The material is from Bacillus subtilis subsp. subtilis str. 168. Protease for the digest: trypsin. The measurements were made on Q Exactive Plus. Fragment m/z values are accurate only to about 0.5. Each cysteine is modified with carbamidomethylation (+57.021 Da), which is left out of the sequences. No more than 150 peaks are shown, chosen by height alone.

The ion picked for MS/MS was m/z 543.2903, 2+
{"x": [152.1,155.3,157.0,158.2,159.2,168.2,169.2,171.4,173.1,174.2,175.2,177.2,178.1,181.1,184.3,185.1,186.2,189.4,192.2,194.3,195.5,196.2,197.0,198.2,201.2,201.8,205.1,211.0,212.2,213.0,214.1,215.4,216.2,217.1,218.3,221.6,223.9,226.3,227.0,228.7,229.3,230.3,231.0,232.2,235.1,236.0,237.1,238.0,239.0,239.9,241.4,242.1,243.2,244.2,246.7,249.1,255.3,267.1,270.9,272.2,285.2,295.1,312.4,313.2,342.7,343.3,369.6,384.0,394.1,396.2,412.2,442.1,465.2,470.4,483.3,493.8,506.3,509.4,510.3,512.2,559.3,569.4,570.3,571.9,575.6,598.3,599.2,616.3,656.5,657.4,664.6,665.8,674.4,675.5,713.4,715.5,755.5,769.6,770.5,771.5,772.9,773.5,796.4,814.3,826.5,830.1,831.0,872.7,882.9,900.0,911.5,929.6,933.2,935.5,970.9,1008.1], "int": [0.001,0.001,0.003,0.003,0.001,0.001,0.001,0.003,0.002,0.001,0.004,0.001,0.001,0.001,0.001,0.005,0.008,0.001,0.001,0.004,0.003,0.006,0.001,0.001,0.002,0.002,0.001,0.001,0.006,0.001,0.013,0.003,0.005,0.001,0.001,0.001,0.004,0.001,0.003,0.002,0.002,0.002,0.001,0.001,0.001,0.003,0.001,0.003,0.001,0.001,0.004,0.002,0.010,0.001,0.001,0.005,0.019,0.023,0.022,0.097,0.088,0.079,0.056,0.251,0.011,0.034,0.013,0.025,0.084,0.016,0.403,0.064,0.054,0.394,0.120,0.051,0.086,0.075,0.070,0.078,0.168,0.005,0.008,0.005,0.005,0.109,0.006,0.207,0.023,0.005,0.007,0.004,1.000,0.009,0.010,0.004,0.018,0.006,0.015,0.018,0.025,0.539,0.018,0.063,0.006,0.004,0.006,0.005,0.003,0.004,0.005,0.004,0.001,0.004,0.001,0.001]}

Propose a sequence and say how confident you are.
[Acetyl]-GGGVVFGPTPR
How sure: probable, 85%

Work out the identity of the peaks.
272.2 -> y2; 470.4 -> y4; 674.4 -> y6; 773.5 -> y7; 465.2 -> y9 2+; 493.8 -> y10 2+; 313.2 -> b4; 412.2 -> b5; 559.3 -> b6; 616.3 -> b7; 814.3 -> b9; 509.4 -> y5-H2O; 656.5 -> y6-H2O; 295.1 -> b4-H2O; 598.3 -> b7-H2O; 285.2 -> a4; 599.2 -> b7-H2O isotope; 657.4 -> y6-H2O isotope; 675.5 -> y6 isotope

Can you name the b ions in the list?
b4, b5, b6, b7 and b9.